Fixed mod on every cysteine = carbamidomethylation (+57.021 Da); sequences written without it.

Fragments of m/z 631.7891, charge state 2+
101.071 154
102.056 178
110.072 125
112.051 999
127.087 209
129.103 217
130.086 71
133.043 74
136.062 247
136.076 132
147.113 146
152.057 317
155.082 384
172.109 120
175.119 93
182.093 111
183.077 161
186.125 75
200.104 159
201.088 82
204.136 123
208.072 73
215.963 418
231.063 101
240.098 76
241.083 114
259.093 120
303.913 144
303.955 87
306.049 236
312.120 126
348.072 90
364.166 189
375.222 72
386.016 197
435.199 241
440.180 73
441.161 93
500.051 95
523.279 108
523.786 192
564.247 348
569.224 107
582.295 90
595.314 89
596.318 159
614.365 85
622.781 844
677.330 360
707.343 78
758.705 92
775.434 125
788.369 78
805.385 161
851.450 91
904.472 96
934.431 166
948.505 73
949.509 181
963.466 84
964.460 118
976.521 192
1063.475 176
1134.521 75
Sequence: QAEEQLEACGK
P(correct): 0.99
Chemical formula: C50H83N15O21S | Calculated monoisotopic mass: 1261.5609 Da | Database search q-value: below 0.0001 | Protein: Plasmalemma vesicle associated protein (Plvap, G3X924) | Protein positions: 191-201 | Species: Mus musculus | Stretches of unproven order: none
Fragment annotation: 147.113 is y1; 204.136 is y2; 364.166 is y3; 435.199 is y4; 564.247 is y5; 677.330 is y6; 805.385 is y7; 934.431 is y8; 1063.475 is y9; 1134.521 is y10; 200.104 is b2; 129.103 is y1-H2O; 130.086 is y1-NH3; 186.125 is y2-H2O; 788.369 is y7-NH3; 182.093 is b2-H2O; 183.077 is b2-NH3; 312.120 is b3-NH3; 440.180 is b4-H2O; 441.161 is b4-NH3; 569.224 is b5-NH3; 101.071 is a1; 172.109 is a2; 622.781 is precursor-H2O^2; 102.056 is immonium E; 133.043 is immonium C(cam)

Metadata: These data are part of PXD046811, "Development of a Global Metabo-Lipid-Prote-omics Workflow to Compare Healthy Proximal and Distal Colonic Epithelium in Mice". Biological source: Mus musculus. Recorded for this sample: genotype: wild type; health: healthy. The proteins were cleaved with trypsin. How were the spectra acquired? On Q Exactive HF-X, using HCD.